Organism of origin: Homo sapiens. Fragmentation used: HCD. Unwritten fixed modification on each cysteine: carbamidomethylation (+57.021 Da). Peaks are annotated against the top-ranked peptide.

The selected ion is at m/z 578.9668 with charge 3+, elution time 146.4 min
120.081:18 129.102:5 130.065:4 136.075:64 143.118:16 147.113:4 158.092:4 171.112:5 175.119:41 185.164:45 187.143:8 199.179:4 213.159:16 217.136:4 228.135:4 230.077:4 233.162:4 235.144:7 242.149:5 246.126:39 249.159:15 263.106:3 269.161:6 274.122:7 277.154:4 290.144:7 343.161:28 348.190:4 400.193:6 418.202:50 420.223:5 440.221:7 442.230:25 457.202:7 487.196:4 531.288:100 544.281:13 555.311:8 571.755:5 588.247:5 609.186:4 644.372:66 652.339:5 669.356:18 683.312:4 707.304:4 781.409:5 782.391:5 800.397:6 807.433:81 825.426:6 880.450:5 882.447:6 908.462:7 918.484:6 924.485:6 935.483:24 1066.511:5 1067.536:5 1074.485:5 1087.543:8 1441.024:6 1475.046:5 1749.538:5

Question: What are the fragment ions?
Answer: {"y1": 175.12, "y2": 290.14, "y3": 418.20, "y4": 531.29, "y5": 644.37, "y6": 807.43, "y7": 935.48, "b2": 213.16, "b4": 442.23, "b5": 555.31, "b6": 669.36, "b7": 800.40, "y1-NH3": 158.09, "y3-H2O": 400.19, "b7-H2O": 782.39, "b9-NH3": 1074.49, "a2": 185.16, "int(IN)": 228.14, "int(ND)": 230.08, "int(IQ)": 242.15, "int(YL-CO)": 249.16, "int(YL)": 277.15, "int(IND)": 343.16, "int(NDLN)": 457.20, "imm(Y)": 136.08}

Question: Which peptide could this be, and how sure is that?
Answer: VINDLNMQYLIQDR (99%)

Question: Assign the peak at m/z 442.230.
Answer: m/z 442.230 represents b4, namely the first 4 residues (VIND), charge 1+.

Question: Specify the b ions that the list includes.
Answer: b2, b4, b5, b6 and b7.